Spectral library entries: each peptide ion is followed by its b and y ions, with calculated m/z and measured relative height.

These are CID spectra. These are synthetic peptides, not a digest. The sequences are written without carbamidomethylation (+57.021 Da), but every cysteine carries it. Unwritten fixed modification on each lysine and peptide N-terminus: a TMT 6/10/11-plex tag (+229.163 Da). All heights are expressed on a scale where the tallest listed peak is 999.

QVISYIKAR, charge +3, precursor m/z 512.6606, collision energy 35
175.119,130 [y1+] 246.156,30 [y2+] 302.211,30 [y3++]
358.229,280 [b1+] 358.753,90 [y4++] 440.284,60 [y5++]
457.297,310 [b2+] 483.800,130 [y6++] 540.342,210 [y7++]
570.381,160 [b3+] 589.877,529 [y8++] 603.414,70 [y3+]
645.913,999 [b7++] 657.413,230 [b4+] 681.431,989 [b8++]
716.498,40 [y4+] 820.477,130 [b5+] 879.561,20 [y5+]
933.561,40 [b6+] 966.593,60 [y6+] 1079.677,20 [y7+]
1178.746,20 [y8+]

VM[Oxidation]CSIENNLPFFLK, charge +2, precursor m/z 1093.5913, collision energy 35
376.276,210 [y1+] 489.360,105 [y2+] 636.428,158 [y3+]
836.421,53 [b5+] 880.549,999 [y5+] 965.463,105 [b6+]
993.633,158 [y6+] 1107.676,53 [y7+] 1193.549,158 [b8+]
1221.719,158 [y8+] 1306.633,315 [b9+] 1350.762,105 [y9+]
1550.878,53 [y11+]

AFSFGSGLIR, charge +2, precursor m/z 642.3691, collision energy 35
273.174,250 [y5++] 288.203,30 [y2+] 301.207,490 [b1+]
401.287,20 [y3+] 418.735,10 [y8++] 448.276,420 [b2+]
458.309,60 [y4+] 535.308,310 [b3+] 545.341,60 [y5+]
602.362,230 [y6+] 682.376,190 [b4+] 739.398,160 [b5+]
749.430,290 [y7+] 826.430,160 [b6+] 836.462,599 [y8+]
883.451,839 [b7+] 983.531,869 [y9+] 996.535,999 [b8+]
1109.619,470 [b9+]

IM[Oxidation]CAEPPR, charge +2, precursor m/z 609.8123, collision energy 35
175.119,40 [y1+] 272.172,10 [y2+] 343.254,80 [b1+]
369.224,999 [y3+] 490.290,20 [b2+] 498.267,10 [y4+]
569.304,50 [y5+] 650.320,20 [b3+] 721.357,30 [b4+]
729.335,30 [y6+] 850.400,959 [b5+] 876.370,50 [y7+]